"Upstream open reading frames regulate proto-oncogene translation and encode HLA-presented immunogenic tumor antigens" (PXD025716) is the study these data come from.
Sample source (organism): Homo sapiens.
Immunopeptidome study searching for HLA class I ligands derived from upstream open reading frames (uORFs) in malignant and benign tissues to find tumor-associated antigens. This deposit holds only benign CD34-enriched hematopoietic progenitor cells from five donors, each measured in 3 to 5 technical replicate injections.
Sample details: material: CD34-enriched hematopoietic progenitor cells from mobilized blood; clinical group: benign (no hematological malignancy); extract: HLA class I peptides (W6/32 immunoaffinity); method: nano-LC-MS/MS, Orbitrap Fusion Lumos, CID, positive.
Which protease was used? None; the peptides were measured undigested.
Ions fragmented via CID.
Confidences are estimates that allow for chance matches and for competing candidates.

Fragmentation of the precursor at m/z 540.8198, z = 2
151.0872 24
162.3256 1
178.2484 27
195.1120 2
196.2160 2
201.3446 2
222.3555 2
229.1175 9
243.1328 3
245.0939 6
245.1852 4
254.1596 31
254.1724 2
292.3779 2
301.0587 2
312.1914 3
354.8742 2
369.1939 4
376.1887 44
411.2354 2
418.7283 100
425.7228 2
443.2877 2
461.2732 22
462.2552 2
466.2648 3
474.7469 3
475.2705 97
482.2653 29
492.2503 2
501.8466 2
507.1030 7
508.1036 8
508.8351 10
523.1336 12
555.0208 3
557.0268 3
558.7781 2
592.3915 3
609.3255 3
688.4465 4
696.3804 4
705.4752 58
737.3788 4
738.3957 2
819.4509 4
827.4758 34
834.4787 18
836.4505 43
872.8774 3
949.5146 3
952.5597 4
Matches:
1. RPHAFQVIL (0.98)
Monoisotopic mass: 1079.6240 Da
Backbone bonds with an ion: 6 of 8
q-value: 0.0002
Order not fixed by the main ion series: R1-P2, H3-A4
Identified fragments: 245.1852 is y2 | 254.1596 is b2 | 369.1939 is b6^2 | 418.7283 is b7^2 | 462.2552 is b4 | 466.2648 is b8-H2O^2 | 475.2705 is b8^2 | 609.3255 is b5 | 737.3788 is b6 | 827.4758 is y7 | 836.4505 is b7